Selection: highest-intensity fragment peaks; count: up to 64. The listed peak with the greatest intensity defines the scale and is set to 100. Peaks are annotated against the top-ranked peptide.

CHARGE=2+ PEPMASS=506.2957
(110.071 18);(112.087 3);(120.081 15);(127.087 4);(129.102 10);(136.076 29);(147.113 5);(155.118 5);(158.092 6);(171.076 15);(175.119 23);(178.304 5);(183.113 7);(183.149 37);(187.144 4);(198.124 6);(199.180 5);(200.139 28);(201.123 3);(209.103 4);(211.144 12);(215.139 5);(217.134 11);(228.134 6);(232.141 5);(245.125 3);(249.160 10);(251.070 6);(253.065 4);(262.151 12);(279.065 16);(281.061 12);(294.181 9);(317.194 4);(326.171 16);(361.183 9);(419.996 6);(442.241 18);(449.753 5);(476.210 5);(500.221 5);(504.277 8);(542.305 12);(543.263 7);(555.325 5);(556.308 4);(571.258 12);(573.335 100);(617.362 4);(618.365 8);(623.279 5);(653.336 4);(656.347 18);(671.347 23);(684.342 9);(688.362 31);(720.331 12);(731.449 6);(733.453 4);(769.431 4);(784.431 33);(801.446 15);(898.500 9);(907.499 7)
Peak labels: 112.087: imm. R-17 | 158.092: y1-17 | 175.119: y1 | 183.113: int. LS-18 | 183.149: a2 | 187.144: int. TL-28 | 201.123: int. LS | 211.144: b2 | 215.139: int. TL | 245.125: y2-17 | 262.151: y2 | 326.171: int. PID | 449.753: y8(2+) | 555.325: y5-18 | 556.308: y5-17 | 573.335: y5 | 688.362: y6 | 801.446: y7 | 898.500: y8
Best candidate: IPIDPTLSR [99%]
Elemental formula: C45H78N12O14; Monoisotopic mass: 1010.5760 Da; Precursor mass error: +0.8 ppm; Matched intensity: 40%; Bond coverage: 6 of 8; Protein: Cytosolic Fe-S cluster assembly factor NUBP2 homolog (O3P69_017036, A0AAW0TTT4); Position in protein: 224-232; Organism: Scylla paramamosain; Observed mass: 1010.577 Da; Order not shown by the fragments: P5-L7

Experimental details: Source species: Scylla paramamosain. Label-free proteomics of mud crab gills to study responses to low (5 ppt) and high (33 ppt) salinity compared with 25 ppt control, after 6 hours and 10 days of exposure. Three individuals per group were sampled. The peptides result from digestion with trypsin. Mass spectrometer Orbitrap Fusion Lumos, fragmentation HCD.